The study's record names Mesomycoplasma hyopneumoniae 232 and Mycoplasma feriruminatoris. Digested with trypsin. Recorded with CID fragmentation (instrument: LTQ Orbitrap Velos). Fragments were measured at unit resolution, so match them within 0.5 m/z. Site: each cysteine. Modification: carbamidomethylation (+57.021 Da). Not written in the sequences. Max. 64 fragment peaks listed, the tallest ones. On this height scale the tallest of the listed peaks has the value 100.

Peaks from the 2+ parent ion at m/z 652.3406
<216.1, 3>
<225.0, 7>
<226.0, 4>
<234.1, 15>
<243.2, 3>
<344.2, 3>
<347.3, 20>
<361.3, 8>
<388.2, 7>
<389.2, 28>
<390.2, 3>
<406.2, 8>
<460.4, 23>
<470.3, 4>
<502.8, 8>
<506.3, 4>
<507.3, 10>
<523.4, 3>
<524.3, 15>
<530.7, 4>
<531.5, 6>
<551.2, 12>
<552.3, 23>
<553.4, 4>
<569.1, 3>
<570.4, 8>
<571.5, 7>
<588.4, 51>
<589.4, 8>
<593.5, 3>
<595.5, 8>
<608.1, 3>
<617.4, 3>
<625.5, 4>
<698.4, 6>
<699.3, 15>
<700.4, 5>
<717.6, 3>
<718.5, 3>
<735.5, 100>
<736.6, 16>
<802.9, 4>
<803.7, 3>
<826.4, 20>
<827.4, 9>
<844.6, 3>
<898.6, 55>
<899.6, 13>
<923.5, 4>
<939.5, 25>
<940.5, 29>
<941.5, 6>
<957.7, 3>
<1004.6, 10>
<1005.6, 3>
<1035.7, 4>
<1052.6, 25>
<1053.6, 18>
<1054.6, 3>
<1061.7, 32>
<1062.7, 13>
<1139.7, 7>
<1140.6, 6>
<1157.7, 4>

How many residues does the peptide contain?
10 amino acid residues.

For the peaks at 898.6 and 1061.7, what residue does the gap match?
The spacing comes out at 163.1. That corresponds to tyrosine (Y), residue mass 163.1.

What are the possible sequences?
QNYYFQIISK (prob. 0.99)

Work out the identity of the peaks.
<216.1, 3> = y2-18
<225.0, 7> = ?
<226.0, 4> = ?
<234.1, 15> = y2
<243.2, 3> = b2
<344.2, 3> = ?
<347.3, 20> = y3
<361.3, 8> = ?
<388.2, 7> = b3-18
<389.2, 28> = b3-17
<390.2, 3> = b3-17 iso1
<406.2, 8> = b3
<460.4, 23> = y4
<470.3, 4> = ?
<502.8, 8> = ?
<506.3, 4> = ?
<507.3, 10> = ?
<523.4, 3> = ?
<524.3, 15> = ?
<530.7, 4> = ?
<531.5, 6> = y8^2
<551.2, 12> = b4-18
<552.3, 23> = b4-17
<553.4, 4> = b4-17 iso1
<569.1, 3> = ?
<570.4, 8> = y5-18
<571.5, 7> = ?
<588.4, 51> = y5
<589.4, 8> = y5 iso1
<593.5, 3> = ?
<595.5, 8> = ?
<608.1, 3> = ?
<617.4, 3> = ?
<625.5, 4> = ?
<698.4, 6> = b5-18
<699.3, 15> = b5-17
<700.4, 5> = b5-17 iso1
<717.6, 3> = ?
<718.5, 3> = y6-17
<735.5, 100> = y6
<736.6, 16> = y6 iso1
<802.9, 4> = ?
<803.7, 3> = ?
<826.4, 20> = b6-18
<827.4, 9> = ?
<844.6, 3> = ?
<898.6, 55> = y7
<899.6, 13> = y7 iso1
<923.5, 4> = ?
<939.5, 25> = b7-18
<940.5, 29> = b7-17
<941.5, 6> = b7-17 iso1
<957.7, 3> = ?
<1004.6, 10> = ?
<1005.6, 3> = ?
<1035.7, 4> = ?
<1052.6, 25> = b8-18
<1053.6, 18> = ?
<1054.6, 3> = ?
<1061.7, 32> = y8
<1062.7, 13> = y8 iso1
<1139.7, 7> = b9-18
<1140.6, 6> = ?
<1157.7, 4> = ?

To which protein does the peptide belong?
Ribosomal binding factor A (rbfA, Q5ZZV7, Mesomycoplasma hyopneumoniae), residues 9 to 18.

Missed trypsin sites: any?
None.

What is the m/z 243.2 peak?
m/z 243.2, ion b2, the first 2 residues (QN), charge 1+.